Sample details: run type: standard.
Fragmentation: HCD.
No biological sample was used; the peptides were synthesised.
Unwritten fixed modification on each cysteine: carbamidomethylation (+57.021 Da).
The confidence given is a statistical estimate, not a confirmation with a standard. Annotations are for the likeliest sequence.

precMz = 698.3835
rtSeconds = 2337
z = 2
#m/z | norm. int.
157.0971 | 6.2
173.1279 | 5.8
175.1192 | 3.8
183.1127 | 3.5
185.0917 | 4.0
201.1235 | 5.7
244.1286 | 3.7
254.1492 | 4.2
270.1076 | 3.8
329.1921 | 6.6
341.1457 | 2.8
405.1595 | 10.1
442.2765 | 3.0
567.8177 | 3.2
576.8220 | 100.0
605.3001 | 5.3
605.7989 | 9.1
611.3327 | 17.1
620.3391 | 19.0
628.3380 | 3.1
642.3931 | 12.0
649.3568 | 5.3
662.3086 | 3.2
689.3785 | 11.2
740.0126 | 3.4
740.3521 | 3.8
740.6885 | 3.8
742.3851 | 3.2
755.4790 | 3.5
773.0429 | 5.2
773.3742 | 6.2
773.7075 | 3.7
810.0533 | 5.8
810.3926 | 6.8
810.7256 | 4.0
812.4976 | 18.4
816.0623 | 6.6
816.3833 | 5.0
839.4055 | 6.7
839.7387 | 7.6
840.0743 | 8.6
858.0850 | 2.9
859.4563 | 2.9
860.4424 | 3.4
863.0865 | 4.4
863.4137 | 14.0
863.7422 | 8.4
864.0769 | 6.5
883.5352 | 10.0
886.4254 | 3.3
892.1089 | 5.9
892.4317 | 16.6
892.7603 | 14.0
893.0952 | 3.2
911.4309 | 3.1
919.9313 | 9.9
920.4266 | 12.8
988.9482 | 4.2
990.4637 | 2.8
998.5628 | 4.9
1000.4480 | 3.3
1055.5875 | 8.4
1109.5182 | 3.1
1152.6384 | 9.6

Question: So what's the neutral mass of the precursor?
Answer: In daltons, 1394.752, from (m/z − 1.00728) × 2.

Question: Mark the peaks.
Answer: 175.1192 (y1) | 329.1921 (y3) | 442.2765 (y4) | 642.3931 (y6) | 755.4790 (y7) | 812.4976 (y8) | 883.5352 (y9) | 998.5628 (y10) | 1055.5875 (y11) | 1152.6384 (y12) | 576.8220 (y12++) | 620.3391 (y13++) | 157.0971 (b2) | 244.1286 (b3) | 567.8177 (y12-H2O++) | 611.3327 (y13-H2O++) | 689.3785 (p-H2O++) | 173.1279 (internal LS-CO) | 183.1127 (internal LS-H2O) | 185.0917 (internal SP) | 201.1235 (internal LS) | 270.1076 (internal PGD) | 341.1457 (internal PGDA)

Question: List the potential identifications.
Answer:
  VGSPGDAGLSIIGPR	99%

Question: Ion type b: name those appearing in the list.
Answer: b2 and b3.

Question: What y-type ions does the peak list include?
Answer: y1, y3, y4, y6, y7, y8, y9, y10, y11, y12 and y13.

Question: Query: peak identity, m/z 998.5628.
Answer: Identity of m/z 998.5628: y10 - the last 10 residues (DAGLSIIGPR), charge 1+.